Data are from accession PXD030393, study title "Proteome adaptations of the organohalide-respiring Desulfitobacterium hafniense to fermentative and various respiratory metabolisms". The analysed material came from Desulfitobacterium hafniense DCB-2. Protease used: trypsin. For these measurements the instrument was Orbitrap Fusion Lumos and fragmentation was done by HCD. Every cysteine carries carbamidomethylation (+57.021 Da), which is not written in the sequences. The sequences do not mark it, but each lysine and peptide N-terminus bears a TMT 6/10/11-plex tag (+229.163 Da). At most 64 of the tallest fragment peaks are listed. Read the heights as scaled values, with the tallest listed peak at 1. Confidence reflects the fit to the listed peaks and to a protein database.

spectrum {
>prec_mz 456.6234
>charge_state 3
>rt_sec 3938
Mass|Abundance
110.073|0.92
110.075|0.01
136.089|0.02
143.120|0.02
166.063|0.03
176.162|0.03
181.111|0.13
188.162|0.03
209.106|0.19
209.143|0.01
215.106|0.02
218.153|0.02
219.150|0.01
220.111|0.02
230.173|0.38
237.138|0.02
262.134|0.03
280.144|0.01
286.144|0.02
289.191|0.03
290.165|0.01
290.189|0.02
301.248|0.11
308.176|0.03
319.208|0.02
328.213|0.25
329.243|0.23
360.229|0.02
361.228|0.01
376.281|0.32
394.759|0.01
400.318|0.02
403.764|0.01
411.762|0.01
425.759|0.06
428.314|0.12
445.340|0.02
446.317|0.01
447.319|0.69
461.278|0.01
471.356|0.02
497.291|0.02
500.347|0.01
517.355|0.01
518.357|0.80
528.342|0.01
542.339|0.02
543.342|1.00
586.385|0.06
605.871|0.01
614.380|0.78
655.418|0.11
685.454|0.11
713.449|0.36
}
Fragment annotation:
110.073,imm H
181.111,int HA-CO
209.106,int HA
209.143,int VH-CO
215.106,int VD
230.173,cleaved tag
237.138,int VH
280.144,int HAA
286.144,int VDA
301.248,a1
308.176,int AVH
328.213,y4^2
329.243,b1
376.281,y1
400.318,a2
425.759,b6^2
428.314,b2
447.319,y2
461.278,b7^2
500.347,y3-H2O
518.357,y3
543.342,b3
586.385,a4
614.380,b4
655.418,y4
685.454,a5
713.449,b5
Peptide call: VVDAVHAAK (0.99)
Formula: C56[13C]8H108N14[15N]2O16
Precursor mass error: +10.6 ppm
Matched intensity: 93%
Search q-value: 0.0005
From protein: 60 kDa chaperonin (Dhaf_0735, B8FW13)
Protein positions: 386-394
Protein's organism: Desulfitobacterium hafniense
Measured neutral mass: 1366.848 Da